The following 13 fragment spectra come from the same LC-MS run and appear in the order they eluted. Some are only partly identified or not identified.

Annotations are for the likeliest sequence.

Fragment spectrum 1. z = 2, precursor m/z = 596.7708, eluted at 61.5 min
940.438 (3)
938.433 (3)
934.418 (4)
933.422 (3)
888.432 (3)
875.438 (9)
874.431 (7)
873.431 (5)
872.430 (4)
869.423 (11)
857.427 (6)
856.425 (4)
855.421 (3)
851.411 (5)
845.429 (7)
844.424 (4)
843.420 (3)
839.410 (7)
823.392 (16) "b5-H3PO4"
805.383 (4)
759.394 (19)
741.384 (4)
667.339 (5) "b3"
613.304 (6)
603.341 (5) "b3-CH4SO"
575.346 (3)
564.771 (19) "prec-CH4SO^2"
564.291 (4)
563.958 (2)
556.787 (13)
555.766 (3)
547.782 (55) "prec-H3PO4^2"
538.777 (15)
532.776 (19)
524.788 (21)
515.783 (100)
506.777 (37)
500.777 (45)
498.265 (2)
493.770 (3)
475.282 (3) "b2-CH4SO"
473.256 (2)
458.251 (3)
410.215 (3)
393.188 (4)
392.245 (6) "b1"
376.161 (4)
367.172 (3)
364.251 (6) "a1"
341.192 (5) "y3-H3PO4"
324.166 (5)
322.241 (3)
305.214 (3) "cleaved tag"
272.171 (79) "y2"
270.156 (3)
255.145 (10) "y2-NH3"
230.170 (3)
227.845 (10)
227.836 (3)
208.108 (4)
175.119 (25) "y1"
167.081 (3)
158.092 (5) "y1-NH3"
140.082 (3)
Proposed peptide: (tmtpro)-SM(ox)QSS(ph)PR
P(correct): 98%
Competing matches: none

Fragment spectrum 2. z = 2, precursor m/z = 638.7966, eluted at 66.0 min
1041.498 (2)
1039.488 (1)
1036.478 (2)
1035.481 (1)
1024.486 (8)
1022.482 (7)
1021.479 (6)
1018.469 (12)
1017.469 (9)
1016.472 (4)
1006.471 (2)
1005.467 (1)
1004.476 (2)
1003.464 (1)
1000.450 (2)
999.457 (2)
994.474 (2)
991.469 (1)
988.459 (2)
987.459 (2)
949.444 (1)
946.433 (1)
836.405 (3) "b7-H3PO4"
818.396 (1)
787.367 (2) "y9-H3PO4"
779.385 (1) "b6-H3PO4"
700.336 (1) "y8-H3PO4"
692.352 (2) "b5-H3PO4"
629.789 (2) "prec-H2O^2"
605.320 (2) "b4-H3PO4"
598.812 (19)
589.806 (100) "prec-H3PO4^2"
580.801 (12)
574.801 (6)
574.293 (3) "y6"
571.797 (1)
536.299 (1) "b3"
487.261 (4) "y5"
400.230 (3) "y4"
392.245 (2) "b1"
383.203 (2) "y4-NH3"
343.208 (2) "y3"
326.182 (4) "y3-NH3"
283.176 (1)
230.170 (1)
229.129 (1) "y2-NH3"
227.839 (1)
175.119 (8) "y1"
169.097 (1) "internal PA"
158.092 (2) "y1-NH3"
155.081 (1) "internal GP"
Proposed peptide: (tmtpro)-SSGS(ph)SSGPAR
P(correct): 95%
Competing matches: none

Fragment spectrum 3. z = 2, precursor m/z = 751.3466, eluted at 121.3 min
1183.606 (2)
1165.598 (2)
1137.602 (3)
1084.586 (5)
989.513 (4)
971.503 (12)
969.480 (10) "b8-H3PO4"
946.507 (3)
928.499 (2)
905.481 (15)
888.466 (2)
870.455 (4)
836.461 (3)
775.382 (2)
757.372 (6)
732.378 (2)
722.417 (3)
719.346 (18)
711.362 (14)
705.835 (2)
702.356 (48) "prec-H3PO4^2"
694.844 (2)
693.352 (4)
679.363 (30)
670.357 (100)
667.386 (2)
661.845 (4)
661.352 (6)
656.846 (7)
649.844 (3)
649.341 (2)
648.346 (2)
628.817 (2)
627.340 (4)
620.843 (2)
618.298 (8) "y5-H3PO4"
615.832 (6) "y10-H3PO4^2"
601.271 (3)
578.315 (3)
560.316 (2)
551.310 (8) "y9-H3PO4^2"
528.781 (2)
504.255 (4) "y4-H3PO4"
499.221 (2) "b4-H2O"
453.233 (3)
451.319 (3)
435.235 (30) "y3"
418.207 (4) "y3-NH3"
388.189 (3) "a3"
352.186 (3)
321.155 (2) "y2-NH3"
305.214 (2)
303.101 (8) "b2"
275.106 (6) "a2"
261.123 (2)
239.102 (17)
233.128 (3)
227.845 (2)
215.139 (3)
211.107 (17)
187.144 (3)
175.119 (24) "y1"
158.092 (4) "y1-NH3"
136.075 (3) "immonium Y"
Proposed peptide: (ac)-MEITIRNS(ph)PYR
P(correct): 60%
Competing matches: (ac)-MEIT(ph)IRNSPYR [40%]
The site of the modification is ambiguous.

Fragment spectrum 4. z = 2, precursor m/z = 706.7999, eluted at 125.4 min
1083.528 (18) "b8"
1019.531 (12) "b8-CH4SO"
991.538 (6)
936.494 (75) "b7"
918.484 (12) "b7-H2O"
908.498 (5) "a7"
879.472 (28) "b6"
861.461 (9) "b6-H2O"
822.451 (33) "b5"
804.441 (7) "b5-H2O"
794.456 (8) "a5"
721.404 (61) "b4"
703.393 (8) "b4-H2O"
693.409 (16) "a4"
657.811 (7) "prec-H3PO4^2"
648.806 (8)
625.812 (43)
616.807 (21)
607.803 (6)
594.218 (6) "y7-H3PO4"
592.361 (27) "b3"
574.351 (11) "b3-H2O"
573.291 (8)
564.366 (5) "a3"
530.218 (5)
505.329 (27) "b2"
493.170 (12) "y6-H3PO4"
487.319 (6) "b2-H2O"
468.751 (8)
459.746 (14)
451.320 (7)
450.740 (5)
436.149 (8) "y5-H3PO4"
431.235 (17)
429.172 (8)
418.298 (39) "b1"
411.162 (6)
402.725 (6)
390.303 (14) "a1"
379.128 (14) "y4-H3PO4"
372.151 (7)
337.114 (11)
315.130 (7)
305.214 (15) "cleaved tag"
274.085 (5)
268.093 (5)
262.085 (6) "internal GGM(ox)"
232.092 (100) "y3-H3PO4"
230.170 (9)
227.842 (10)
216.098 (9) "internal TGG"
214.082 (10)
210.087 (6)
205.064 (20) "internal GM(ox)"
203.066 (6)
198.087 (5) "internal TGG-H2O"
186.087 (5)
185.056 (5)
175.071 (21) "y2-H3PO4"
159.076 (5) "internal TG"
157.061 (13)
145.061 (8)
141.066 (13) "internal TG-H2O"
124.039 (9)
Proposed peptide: (tmtpro)-LSSETGGM(ox)GS(ph)S
P(correct): 90%
Competing matches: (tmtpro)-LSSETGGM(ox)GSS(ph) [10%]
The site of the modification is ambiguous.

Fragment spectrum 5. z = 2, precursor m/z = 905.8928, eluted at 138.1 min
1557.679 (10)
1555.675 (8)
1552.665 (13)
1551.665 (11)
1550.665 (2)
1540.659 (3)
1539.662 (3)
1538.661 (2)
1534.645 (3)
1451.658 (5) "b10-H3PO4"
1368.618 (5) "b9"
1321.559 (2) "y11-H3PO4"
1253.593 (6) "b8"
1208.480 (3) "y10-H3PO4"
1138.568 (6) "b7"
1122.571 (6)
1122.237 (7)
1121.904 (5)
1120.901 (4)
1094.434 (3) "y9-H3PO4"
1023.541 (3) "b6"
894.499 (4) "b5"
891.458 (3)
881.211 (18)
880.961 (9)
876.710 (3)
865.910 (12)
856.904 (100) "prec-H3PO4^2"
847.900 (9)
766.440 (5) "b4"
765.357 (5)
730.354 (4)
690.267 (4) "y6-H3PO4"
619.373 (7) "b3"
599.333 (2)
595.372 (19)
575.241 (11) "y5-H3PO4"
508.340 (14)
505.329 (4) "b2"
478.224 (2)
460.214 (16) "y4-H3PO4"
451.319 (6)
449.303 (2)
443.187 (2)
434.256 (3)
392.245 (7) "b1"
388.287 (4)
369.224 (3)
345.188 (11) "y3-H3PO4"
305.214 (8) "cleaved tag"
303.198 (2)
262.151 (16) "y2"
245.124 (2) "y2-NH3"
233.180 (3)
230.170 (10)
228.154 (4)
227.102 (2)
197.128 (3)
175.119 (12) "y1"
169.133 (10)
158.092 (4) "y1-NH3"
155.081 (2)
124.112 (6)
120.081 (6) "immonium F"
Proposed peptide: (tmtpro)-SLNFQEDDDT(ph)SR
P(correct): 98%
Competing matches: none

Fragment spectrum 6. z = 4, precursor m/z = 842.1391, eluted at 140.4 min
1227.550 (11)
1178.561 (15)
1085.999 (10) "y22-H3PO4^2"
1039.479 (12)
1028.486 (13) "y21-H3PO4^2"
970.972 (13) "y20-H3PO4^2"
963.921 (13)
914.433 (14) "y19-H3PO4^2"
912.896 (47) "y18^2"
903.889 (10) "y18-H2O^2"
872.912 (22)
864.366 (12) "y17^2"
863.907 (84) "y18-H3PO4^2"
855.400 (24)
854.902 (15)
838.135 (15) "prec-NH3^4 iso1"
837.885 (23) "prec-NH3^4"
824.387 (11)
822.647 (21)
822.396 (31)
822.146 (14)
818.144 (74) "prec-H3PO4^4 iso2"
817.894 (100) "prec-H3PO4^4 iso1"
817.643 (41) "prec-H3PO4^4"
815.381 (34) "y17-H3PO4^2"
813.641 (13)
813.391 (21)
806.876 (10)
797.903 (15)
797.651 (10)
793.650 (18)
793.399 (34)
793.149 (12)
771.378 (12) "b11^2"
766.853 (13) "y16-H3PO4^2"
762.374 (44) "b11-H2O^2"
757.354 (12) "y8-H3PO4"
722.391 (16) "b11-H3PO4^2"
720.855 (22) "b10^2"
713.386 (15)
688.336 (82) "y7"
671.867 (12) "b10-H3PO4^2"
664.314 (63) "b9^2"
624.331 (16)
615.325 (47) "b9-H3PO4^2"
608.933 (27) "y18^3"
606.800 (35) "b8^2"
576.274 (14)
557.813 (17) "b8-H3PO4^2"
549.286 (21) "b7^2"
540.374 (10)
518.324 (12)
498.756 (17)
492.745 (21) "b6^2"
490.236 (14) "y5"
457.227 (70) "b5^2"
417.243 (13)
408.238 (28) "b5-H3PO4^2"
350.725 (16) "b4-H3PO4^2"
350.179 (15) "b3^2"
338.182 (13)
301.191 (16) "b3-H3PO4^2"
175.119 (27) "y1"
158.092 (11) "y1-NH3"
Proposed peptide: (tmtpro)-ARS(ph)VDALDDLTPPSTAESGSRS(ph)PTSNGGR
P(correct): 85%
Competing matches: none

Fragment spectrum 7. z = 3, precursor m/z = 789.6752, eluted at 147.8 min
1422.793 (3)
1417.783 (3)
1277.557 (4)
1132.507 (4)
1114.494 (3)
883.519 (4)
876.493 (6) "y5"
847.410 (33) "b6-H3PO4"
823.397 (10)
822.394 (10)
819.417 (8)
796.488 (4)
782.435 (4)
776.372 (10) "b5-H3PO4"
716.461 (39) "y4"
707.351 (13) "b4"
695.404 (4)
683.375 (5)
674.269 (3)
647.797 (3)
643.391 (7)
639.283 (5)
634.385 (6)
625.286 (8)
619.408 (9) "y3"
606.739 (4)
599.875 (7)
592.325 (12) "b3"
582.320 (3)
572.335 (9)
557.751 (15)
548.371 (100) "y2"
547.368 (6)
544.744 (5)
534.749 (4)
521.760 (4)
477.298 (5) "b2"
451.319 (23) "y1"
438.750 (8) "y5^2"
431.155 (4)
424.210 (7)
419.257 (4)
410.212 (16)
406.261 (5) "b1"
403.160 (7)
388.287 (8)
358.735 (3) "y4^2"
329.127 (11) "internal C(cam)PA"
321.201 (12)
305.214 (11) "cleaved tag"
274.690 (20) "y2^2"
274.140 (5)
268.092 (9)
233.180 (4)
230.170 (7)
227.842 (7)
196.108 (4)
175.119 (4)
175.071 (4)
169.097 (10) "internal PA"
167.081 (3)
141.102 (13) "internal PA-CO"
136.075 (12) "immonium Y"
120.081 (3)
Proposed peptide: (tmtpro)-TADDS(ph)ATS(ph)DYC(cam)PAPK(tmtpro)
P(correct): 65%
Competing matches: (tmtpro)-TADDS(ph)AT(ph)SDYC(cam)PAPK(tmtpro) [20%]; (tmtpro)-TADDS(ph)ATSDY(ph)C(cam)PAPK(tmtpro) [10%]
The site of the modification is ambiguous.

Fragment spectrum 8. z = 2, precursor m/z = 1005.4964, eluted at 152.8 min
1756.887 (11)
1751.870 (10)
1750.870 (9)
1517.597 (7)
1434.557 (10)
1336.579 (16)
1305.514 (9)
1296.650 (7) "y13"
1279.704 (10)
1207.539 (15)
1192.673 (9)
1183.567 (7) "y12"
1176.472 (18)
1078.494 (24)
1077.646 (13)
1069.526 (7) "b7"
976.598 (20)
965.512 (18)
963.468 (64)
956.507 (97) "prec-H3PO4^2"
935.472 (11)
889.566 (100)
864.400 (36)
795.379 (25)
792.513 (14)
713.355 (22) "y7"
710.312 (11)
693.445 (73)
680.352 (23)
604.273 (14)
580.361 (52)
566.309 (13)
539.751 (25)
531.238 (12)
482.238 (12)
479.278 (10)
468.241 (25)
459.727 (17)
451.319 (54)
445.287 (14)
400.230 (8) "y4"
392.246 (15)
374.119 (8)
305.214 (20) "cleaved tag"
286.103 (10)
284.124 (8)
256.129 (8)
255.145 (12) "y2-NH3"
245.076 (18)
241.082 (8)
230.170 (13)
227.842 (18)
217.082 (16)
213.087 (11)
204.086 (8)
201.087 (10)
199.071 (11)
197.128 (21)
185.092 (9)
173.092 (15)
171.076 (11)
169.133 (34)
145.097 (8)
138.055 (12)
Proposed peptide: (tmtpro)-S(ph)LELNGAVEPSEGAPR
P(correct): 90%
Competing matches: none

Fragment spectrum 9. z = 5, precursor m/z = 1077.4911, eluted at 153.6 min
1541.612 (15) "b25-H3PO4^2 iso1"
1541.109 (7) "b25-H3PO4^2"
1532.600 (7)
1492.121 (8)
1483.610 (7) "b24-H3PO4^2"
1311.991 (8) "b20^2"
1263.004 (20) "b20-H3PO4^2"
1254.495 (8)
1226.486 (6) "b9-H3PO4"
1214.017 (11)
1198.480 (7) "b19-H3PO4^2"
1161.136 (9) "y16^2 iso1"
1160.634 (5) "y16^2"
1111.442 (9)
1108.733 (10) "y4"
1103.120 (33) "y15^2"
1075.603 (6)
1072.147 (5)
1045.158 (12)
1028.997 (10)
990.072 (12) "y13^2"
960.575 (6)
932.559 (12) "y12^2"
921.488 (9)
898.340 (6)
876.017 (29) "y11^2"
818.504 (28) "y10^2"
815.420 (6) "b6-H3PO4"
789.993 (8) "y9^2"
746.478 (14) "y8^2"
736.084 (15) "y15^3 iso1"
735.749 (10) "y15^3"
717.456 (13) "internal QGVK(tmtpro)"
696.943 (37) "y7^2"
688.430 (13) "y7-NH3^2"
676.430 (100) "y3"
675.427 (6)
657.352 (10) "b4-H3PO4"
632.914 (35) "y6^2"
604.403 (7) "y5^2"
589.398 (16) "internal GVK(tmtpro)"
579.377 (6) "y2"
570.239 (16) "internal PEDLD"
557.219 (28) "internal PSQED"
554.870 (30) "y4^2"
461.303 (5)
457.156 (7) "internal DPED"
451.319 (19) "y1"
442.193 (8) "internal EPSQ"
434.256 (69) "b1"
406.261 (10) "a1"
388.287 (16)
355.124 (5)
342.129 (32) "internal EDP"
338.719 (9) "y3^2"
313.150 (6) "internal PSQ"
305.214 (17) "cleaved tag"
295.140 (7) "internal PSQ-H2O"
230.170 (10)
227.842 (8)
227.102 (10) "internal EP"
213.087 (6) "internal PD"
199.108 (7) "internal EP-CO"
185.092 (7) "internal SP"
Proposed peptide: (tmtpro)-EPGS(ph)GTES(ph)DTSPDFHNQENEPSQEDPEDLDGSVQGVK(tmtpro)PQK(tmtpro)
P(correct): 35%
Competing matches: (tmtpro)-EPGS(ph)GTESDTS(ph)PDFHNQENEPSQEDPEDLDGSVQGVK(tmtpro)PQK(tmtpro) [30%]; (tmtpro)-EPGSGT(ph)ES(ph)DTSPDFHNQENEPSQEDPEDLDGSVQGVK(tmtpro)PQK(tmtpro) [10%]; (tmtpro)-EPGSGT(ph)ESDTS(ph)PDFHNQENEPSQEDPEDLDGSVQGVK(tmtpro)PQK(tmtpro) [10%]
The site of the modification is ambiguous.

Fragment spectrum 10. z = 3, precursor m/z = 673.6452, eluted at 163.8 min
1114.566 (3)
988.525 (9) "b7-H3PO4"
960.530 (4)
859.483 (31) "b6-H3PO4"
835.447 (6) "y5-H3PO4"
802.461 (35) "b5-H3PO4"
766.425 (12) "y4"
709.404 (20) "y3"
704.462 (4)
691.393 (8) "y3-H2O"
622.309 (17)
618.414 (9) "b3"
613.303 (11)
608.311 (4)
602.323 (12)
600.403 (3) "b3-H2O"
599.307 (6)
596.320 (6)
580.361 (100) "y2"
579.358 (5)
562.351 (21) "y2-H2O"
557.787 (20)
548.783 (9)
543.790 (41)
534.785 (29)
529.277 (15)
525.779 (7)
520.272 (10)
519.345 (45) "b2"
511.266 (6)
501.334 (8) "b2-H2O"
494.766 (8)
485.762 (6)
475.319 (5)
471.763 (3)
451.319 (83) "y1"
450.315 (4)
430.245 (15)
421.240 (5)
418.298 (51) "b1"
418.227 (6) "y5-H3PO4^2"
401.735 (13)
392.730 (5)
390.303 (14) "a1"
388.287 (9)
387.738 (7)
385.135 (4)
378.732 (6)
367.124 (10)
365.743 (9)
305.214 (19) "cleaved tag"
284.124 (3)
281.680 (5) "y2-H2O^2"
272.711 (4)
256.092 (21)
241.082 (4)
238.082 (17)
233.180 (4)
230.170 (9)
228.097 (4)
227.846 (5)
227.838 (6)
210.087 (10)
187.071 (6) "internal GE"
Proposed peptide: (tmtpro)-LTVS(ph)DGES(ph)GEEK(tmtpro)
P(correct): 99%
Competing matches: none

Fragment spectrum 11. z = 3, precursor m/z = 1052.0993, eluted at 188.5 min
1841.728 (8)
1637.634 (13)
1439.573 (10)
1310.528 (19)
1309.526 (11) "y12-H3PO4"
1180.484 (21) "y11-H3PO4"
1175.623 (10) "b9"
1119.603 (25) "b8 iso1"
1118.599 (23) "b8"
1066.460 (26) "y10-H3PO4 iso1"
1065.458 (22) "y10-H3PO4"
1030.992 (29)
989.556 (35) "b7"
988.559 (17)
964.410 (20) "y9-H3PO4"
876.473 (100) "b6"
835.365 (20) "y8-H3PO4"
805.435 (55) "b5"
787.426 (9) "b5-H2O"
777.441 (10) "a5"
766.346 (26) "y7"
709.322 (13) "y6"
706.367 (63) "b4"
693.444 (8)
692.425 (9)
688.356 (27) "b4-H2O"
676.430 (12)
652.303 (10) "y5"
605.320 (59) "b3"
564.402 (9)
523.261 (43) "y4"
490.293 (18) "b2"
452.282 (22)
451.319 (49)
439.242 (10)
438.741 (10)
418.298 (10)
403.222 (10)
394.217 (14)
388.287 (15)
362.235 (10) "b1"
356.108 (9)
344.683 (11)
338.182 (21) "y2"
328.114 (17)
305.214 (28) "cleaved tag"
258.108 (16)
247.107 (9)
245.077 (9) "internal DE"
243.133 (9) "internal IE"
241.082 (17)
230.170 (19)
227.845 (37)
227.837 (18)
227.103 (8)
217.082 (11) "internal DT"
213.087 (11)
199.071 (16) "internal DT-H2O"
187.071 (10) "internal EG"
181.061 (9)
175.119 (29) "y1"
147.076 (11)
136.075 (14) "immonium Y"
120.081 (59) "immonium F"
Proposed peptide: (tmtpro)-GQDTVAIEGFT(ph)DEEDTES(ph)GGEGQYR
P(correct): 98%
Competing matches: none

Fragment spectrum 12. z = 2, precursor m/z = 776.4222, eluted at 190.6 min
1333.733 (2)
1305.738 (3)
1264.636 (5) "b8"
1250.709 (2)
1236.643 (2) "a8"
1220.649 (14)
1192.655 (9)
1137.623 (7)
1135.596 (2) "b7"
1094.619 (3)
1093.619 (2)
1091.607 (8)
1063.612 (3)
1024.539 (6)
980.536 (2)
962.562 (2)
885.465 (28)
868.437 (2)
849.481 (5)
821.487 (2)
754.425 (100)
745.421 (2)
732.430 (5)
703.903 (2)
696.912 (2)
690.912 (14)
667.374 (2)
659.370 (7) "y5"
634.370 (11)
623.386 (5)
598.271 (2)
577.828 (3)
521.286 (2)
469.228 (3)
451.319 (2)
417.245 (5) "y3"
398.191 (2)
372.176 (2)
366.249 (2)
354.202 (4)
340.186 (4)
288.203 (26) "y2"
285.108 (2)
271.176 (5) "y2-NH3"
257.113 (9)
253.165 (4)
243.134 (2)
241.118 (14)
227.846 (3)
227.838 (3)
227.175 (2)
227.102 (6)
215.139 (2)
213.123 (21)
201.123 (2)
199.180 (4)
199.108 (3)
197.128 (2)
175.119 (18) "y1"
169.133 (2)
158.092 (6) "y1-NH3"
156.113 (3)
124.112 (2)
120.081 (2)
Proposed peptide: (tmtpro)-ISMQELEELR
P(correct): 90%
Competing matches: none

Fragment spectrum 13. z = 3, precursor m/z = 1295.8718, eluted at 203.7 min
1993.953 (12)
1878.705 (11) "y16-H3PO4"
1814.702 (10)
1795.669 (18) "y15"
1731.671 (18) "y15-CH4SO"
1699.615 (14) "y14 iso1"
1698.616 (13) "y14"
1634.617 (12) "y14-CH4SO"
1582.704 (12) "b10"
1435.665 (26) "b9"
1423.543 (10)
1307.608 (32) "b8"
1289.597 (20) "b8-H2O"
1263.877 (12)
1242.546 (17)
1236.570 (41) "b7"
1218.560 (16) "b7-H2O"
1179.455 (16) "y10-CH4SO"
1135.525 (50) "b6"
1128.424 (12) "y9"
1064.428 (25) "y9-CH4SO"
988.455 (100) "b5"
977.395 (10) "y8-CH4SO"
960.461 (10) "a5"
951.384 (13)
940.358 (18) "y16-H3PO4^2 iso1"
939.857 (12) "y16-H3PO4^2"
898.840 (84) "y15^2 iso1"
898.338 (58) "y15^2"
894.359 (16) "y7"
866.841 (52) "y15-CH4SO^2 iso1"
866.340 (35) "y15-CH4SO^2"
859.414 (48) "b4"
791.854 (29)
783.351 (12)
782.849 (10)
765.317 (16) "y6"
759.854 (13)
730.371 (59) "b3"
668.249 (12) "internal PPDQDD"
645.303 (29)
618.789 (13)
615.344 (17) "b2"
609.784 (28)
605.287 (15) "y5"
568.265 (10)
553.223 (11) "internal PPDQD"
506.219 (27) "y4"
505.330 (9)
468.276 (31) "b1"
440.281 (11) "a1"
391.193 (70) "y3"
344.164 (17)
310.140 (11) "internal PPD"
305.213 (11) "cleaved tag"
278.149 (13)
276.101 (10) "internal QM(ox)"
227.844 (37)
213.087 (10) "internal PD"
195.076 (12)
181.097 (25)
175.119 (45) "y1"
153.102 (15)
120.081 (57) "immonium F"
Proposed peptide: (tmtpro)-YFDEEFTAQM(ox)ITIT(ph)PPDQDDSM(ox)EC(cam)VDSER
P(correct): 95%
Competing matches: none

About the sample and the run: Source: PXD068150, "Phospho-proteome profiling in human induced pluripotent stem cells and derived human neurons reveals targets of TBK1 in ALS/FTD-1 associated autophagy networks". Sample: Homo sapiens. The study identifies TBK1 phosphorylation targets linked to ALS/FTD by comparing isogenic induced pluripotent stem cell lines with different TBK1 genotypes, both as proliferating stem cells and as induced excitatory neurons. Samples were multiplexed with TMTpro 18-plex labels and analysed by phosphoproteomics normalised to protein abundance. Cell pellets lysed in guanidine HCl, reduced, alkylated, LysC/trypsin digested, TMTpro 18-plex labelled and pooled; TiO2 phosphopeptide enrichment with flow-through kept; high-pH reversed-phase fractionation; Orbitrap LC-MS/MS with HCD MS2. The sample: method: TMTpro 18-plex, Orbitrap HCD MS2. For digestion, trypsin was used. Fragmentation by HCD.